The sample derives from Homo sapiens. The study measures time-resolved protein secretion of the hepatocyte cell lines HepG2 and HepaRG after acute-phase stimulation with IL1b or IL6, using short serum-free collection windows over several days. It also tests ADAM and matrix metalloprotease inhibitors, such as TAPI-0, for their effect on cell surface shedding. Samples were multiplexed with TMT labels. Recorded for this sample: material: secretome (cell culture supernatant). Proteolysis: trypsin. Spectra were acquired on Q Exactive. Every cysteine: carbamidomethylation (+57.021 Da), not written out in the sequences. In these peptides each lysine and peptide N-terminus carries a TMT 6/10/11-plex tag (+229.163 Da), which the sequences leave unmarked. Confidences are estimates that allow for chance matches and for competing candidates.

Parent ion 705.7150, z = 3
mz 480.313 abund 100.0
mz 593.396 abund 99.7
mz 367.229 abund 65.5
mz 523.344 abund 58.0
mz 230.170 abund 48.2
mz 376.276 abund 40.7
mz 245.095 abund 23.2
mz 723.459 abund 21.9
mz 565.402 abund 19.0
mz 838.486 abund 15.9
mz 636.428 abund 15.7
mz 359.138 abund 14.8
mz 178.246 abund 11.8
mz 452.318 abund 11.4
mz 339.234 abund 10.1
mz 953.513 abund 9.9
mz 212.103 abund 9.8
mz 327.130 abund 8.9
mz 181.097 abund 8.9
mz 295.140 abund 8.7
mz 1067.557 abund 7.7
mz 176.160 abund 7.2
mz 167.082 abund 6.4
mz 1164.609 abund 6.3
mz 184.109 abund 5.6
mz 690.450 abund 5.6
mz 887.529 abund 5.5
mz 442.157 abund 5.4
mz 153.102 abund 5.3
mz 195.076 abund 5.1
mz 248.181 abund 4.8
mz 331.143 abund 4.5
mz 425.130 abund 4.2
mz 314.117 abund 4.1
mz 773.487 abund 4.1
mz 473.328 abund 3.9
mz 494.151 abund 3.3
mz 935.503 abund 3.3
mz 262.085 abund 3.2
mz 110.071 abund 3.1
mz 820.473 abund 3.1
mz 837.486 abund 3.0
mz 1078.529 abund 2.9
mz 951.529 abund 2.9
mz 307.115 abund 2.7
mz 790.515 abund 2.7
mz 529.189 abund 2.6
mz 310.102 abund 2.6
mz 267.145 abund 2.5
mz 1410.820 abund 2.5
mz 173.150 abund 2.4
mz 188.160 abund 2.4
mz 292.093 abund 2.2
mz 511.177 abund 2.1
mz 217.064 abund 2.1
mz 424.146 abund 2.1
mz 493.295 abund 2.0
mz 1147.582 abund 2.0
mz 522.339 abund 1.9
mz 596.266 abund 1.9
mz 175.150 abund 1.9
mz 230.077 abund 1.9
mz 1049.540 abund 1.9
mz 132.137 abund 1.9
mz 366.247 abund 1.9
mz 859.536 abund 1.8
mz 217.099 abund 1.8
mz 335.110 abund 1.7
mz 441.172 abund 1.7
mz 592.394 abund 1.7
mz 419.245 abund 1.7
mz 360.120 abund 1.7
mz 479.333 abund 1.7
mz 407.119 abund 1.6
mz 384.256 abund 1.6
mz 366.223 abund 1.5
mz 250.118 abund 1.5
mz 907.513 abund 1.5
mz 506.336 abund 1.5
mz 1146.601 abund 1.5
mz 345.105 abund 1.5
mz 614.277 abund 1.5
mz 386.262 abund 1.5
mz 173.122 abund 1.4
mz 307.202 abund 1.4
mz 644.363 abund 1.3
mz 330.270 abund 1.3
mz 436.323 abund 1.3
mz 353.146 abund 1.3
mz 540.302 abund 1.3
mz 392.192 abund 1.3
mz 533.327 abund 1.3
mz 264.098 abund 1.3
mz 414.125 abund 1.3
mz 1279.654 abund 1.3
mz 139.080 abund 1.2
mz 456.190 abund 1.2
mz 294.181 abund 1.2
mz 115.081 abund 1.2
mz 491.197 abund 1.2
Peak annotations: 376.28 (y1), 523.34 (y2), 636.43 (y3), 723.46 (y4), 838.49 (y5), 953.51 (y6), 1067.56 (y7), 1164.61 (y8), 367.23 (b1), 480.31 (b2), 593.40 (b3), 690.45 (b4), 837.49 (b5), 419.25 (b5^2+), 951.53 (b6), 820.47 (y5-18), 935.50 (y6-18), 1049.54 (y7-18), 1146.60 (y8-18), 1147.58 (y8-17), 773.49 (b5-64), 887.53 (b6-64), 339.23 (a1), 452.32 (a2), 565.40 (a3), 184.11 (int. NP-28), 212.10 (int. NP), 217.10 (int. PM[Oxidation]-28), 230.08 (int. ND), 245.10 (int. PM[Oxidation]), 262.09 (int. M[Oxidation]N), 327.13 (int. PND), 345.11 (int. NDD), 359.14 (int. PM[Oxidation]N), 441.17 (int. NPND), 442.16 (int. PNDD), 456.19 (int. PM[Oxidation]NP), 529.19 (int. PNDDS), 110.07 (immonium H), 230.17 (whole tag)
Best hit: HLIPM[Oxidation]NPNDDSLFK, probability 99%
Modifications: oxidation on M5; Source protein: Plastin-1 (PLS1, Q14651); Protein positions: 144-157; Taxon: Homo sapiens; Neutral mass: 2114.123 Da; Residues the ladder does not order: none